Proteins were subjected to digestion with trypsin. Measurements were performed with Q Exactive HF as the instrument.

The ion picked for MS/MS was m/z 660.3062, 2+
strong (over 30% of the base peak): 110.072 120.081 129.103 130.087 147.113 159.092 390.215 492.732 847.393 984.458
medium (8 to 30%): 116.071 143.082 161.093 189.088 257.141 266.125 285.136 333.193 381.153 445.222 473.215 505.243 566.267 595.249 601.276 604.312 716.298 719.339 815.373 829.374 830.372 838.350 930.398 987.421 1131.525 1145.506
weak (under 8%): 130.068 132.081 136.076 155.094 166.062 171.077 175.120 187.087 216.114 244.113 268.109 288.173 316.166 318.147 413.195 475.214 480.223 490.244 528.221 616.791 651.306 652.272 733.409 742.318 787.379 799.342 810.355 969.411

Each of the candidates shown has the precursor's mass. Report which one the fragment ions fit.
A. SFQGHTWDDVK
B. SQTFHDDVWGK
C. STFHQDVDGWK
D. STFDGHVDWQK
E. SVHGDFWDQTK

Best fit: C

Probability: 99%
Peak annotations: 110.072 = imm H | 159.092 = imm W | 147.113 = y1 | 120.081 = imm F | 492.732 = y8(2+) | 130.087 = y1-NH3 | 390.215 = y3 | 129.103 = y1-H2O | 847.393 = y7 | 984.458 = y8 | 719.339 = y6 | 830.372 = y7-NH3 | 987.421 = b9 | 716.298 = b6 | 285.136 = internal FH | 930.398 = b8 | 473.215 = b4 | 566.267 = y9(2+) | 445.222 = a4 | 161.093 = a2 | 189.088 = b2 | 604.312 = y5 | 601.276 = b5 | 333.193 = y2 | 505.243 = y4 | 1131.525 = y9 | 266.125 = internal HQ | 257.141 = internal FH-CO | 815.373 = b7 | 381.153 = internal HQD | 318.147 = b3-H2O | 171.077 = b2-H2O | 651.306 = parent-H2O(2+) | 480.223 = internal HQDV | 787.379 = a7 | 616.791 = y10(2+) | 969.411 = b9-H2O | 528.221 = internal FHQD | 413.195 = internal FHQ | 316.166 = y2-NH3